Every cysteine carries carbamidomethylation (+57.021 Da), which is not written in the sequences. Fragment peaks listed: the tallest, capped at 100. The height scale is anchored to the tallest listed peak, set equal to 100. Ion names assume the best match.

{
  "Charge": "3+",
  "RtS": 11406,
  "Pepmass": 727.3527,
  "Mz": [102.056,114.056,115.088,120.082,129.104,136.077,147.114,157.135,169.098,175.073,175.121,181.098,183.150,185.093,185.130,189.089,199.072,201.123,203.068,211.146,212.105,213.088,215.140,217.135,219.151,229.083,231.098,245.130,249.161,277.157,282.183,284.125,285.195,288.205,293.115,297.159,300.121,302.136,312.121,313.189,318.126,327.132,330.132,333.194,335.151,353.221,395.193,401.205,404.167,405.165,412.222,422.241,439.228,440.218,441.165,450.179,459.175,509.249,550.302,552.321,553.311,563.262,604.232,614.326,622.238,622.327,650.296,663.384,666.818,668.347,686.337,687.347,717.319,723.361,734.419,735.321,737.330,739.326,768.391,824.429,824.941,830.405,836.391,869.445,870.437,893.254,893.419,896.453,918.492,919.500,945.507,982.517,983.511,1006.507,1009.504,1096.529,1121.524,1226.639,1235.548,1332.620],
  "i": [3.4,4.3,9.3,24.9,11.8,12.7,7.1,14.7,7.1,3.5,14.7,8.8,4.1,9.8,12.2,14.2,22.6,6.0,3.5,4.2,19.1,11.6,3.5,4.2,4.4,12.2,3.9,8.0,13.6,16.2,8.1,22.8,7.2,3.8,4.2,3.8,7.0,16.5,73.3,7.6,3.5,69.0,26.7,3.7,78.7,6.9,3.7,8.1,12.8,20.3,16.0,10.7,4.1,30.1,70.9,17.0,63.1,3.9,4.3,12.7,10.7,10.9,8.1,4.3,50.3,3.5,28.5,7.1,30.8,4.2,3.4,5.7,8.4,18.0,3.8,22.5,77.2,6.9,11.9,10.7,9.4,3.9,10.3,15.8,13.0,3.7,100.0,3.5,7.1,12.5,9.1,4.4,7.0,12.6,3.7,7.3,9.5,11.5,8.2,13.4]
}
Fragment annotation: 175.121 is y1 +R, 335.151 is y2 +C, 450.179 is y3 +D, 563.262 is y4 +L, 650.296 is y5 +S, 737.330 is y6 +S, 836.391 is y7 +V, 893.419 is y8 +G, 1006.507 is y9 +I, 1121.524 is y10 +D, 1332.620 is y12 +PN, 666.818 is y12^2, 723.361 is y13^2 +L, 622.238 is b5, 735.321 is b6 +I, 318.126 is y2-17, 604.232 is b5-18, 717.319 is b6-18, 830.405 is b7-18, 175.073 is internal-SS, 183.150 is internal-LP-28, 201.123 is internal-SL, 211.146 is internal-LP, 212.105 is internal-PN, 249.161 is internal-YI-28, 277.157 is internal-YI, 327.132 is internal-PND, 440.218 is internal-LPND, 136.077 is Y immonium
Peptide candidates: {"[+43.0058]-ADTQYILPNDIGVSSLDCR": "99%"}
Mods: carbamylation on the N-terminus
Elemental formula: C91H146N26O34S
Calculated mass: 2179.0215 Da
Matched intensity: 46%
Backbone bonds with an ion: 13 of 18
Protein's organism: Homo sapiens
Observed mass: 2179.036 Da
Order taken from the database: A1-Y5, P8-N9

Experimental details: Species of origin: Homo sapiens. Sample conditions: method: Q Exactive, LC-MS/MS. Cleavage enzyme: trypsin. How were the ions fragmented? By HCD.